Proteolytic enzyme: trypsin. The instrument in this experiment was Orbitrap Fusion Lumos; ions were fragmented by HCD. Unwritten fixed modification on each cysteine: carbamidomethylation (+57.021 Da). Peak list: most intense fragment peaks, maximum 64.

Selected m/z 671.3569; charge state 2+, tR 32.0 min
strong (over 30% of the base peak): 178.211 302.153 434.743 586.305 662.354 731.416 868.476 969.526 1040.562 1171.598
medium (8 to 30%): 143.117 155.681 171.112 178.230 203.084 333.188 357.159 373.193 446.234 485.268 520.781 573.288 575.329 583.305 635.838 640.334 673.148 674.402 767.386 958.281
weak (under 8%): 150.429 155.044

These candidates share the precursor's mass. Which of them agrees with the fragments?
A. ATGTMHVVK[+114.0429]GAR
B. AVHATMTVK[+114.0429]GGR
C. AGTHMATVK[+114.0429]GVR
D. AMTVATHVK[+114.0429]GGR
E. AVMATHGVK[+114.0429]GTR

(E)

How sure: 99%
Fragment annotation:
ion	m/z
a2	143.117
b2	171.112
MA internal	203.084
b3	302.153
y3	333.188
b4	373.193
y7^2	434.743
y8^2	485.268
y9^2	520.781
y4	575.329
y10^2	586.305
y11^2	635.838
p-18^2	662.354
y5	674.402
y6	731.416
b8	767.386
y7	868.476
y8	969.526
y9	1040.562
y10	1171.598